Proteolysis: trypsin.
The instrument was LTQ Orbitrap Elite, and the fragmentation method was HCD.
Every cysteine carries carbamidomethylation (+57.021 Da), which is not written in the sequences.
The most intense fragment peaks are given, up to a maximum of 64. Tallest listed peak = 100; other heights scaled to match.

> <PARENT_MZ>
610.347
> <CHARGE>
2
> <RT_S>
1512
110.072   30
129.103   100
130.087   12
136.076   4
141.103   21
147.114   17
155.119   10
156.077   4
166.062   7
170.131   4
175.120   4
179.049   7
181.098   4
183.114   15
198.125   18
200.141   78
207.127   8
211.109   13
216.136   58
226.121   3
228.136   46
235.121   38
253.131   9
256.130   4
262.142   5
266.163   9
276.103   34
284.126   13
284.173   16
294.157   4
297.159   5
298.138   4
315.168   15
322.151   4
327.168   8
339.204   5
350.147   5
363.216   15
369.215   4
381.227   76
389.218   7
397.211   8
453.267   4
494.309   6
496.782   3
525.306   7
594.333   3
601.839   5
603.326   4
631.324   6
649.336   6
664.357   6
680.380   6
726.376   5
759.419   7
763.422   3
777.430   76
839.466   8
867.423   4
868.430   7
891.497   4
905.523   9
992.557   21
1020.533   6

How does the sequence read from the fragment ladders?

Given a precursor m/z of 610.347 and a charge of 2+, the neutral mass equals 1218.679 Da.

y ladder as read from the C-terminus, with water plus a proton (19.018) as the base:
y1 147.114: +128.096 = K
y2 284.173: +137.059 = H
y3 381.227: +97.054 = P
y4 494.309: +113.082 = L/I
y ion 680.380: +186.071 = possibly W, or A + D, or E + G (order not shown)
y ion 777.430: +97.050 = P
y ion 905.523: +128.093 = K
y ion 992.557: +87.034 = S
Subtract the last y ion from the whole peptide (MH+): 227.13 = possibly A + R, or L/I + N, or Q + V (order not shown)

Stepping through the b ions from the N-terminus, beginning from a proton (1.007):
b2 228.136: +227.129 = possibly A + R, or L/I + N, or Q + V (order not shown)
b3 315.168: +87.032 = S
b ion 726.376: +411.208 = residues not identified by this step
b ion 839.466: +113.090 = L/I
MH+ less water exceeds the last b ion by 362.21, corresponding to residues not identified by this step

Reading, N- to C-terminus: [227.129]SKP[186.071]LPHK (unresolved stretches are given as masses). Read L as L or I.

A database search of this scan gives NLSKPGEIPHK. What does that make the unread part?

- NL: calculated 227.127, observed 227.129
- GE: calculated 186.064, observed 186.071
Calculated mass 1218.672 Da; observed 1218.679 Da.

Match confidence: very high
Peak assignments: y1-H2O (129.103); a2 (200.141); y7 (777.430); y3 (381.227); internal SK (216.136); b2 (228.136); internal PH (235.121); H immonium (110.072); y9 (992.557); internal SK-H2O (198.125); y1 (147.114); y2 (284.173); y3-H2O (363.216); b3 (315.168); b2-NH3 (211.109); internal PGE (284.126); y1-NH3 (130.087); y8 (905.523); y2-H2O (266.163); internal PH-CO (207.127); b8 (839.466); internal PGEI (397.211); y7-H2O (759.419); y7++ (389.218); y6 (680.380); y4 (494.309); internal PGEIPH (631.324); b3-H2O (297.159); b7 (726.376); parent-NH3++ (601.839); y8++ (453.267); b3-NH3 (298.138); y9++ (496.782)